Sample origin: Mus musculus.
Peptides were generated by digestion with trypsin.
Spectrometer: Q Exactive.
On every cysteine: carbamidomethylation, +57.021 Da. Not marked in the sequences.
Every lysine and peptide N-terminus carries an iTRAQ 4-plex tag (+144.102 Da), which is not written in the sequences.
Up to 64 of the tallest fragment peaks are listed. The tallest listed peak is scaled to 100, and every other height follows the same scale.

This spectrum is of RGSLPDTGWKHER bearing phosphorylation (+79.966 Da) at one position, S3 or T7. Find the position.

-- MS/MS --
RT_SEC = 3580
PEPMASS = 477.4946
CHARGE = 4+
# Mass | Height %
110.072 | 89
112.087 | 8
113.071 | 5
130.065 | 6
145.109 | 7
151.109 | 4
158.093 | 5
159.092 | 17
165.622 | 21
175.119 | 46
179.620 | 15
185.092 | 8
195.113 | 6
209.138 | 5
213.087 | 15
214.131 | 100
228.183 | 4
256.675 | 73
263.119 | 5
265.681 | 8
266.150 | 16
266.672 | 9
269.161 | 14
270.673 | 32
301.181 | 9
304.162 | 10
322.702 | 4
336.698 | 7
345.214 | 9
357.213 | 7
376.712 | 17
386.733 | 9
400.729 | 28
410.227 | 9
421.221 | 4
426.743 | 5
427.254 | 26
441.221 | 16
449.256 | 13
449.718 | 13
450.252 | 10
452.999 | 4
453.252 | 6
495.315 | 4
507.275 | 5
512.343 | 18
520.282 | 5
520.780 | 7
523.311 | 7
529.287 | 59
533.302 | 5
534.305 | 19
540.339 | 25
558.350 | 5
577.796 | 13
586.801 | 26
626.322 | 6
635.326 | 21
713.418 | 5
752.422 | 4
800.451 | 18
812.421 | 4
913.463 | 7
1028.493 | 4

Supporting ion data: y7^2 at 529.287, y8^2 at 586.801 and y9^2 at 635.326. Fit: S3, not T7. Site assignment: S3 (RGS[Phospho]LPDTGWKHER).

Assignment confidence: 0.99
Peak labels: immonium H (110.072); immonium R-NH3 (112.087); cleaved tag (145.109); b1^2 (151.109); y1-NH3 (158.093); immonium W (159.092); y1 (175.119); b2^2 (179.620); int PD-CO (185.092); int PD (213.087); b3-H3PO4^2 (214.131); b3^2 (263.119); b4-H3PO4^2 (270.673); y2 (304.162); y4^2 (357.213); b6-H3PO4^2 (376.712); b3-H3PO4 (427.254); y3 (441.221); y5^2 (450.252); prec-H3PO4^4 (452.999); prec-H3PO4^4 13C (453.252); y7-H2O^2 (520.282); y7^2 (529.287); b4-H3PO4 (540.339); y8-H2O^2 (577.796); y8^2 (586.801); y9-H2O^2 (626.322); y9^2 (635.326); y4 (713.418); b6-H3PO4 (752.422)